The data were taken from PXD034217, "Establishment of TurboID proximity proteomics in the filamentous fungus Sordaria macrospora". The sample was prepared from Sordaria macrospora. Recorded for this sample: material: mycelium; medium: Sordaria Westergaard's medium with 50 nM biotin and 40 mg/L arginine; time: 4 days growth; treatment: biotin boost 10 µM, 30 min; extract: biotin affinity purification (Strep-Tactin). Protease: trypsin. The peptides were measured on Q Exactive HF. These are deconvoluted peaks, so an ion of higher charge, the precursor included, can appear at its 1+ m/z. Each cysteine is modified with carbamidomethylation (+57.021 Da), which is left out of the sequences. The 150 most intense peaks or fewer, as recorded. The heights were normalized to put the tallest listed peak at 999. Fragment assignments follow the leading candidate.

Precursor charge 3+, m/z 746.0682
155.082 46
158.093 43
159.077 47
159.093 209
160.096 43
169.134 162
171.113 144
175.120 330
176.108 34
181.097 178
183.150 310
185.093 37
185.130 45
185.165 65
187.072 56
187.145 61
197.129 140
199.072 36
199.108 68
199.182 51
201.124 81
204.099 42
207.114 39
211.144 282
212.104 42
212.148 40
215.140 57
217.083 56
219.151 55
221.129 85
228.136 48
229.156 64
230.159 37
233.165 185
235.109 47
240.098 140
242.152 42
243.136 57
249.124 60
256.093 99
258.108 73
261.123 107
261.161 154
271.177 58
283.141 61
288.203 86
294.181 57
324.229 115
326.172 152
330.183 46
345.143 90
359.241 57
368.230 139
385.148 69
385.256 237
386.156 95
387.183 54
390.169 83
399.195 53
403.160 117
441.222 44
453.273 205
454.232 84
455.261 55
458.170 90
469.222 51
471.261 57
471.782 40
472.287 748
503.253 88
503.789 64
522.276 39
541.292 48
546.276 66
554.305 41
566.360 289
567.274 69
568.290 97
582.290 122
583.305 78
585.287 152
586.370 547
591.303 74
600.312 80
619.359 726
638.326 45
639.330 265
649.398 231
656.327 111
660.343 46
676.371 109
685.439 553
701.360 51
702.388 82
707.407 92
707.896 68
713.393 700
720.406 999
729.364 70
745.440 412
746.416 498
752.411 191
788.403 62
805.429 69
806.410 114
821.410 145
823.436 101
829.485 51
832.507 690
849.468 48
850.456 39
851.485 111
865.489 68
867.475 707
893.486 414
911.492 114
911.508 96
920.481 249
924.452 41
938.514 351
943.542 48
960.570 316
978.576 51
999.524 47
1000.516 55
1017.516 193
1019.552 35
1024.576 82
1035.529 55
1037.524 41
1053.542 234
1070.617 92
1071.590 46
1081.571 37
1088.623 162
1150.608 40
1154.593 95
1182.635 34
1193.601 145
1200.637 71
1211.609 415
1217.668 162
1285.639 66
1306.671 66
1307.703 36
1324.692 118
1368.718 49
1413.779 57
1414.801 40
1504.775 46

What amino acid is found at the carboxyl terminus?
Arginine, written R.

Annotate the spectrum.
y(1) +R 175.120
y(2) +I 288.203
y(3) +A 359.241
y(5) +IN 586.370
y(6) +V 685.439
y(7) +F 832.507
y(8) +Q 960.570
y(9) +Q 1088.623
y(10) +E 1217.668
y(12) +PV 1413.779
y(12)++ 707.407
b(2) +LF 261.161
b(4) +FN 522.276
b(7) +SLT 823.436
b(8) +P 920.481
b(9) +V 1019.552
y(1)-NH3 158.093
y(2)-NH3 271.177
y(8)-NH3 943.542
y(9)-NH3 1071.590
y(10)-NH3 1200.637
y(15)-NH3++ 849.468
b(5)-H2O 591.303
b(7)-H2O 805.429
b(7)-NH3 806.410
a(2) 233.165
PVE internal 326.172
PVEQ internal 454.232
PVEQQ internal 582.290
PVEQQF internal 729.364

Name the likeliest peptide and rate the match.
LFFNSLTPVEQQFVINAIR [0.90]
Looks chimeric with: PLLELM(ox)PTLGTDAFTFSPIR, 3+, precursor 745.73. Ions: b(2) 211.144, b(3) 324.229, y(3) 385.256, b(4) 453.273, y(4) 472.287, b(5) 566.360, y(5) 619.359, b(6) 713.393, y(6) 720.406, y(7) 867.475, b(8) 911.492, y(8) 938.514, b(9) 1024.576, y(9) 1053.542, y(10) 1154.593, y(11) 1211.609, y(12) 1324.692, b(13) 1368.718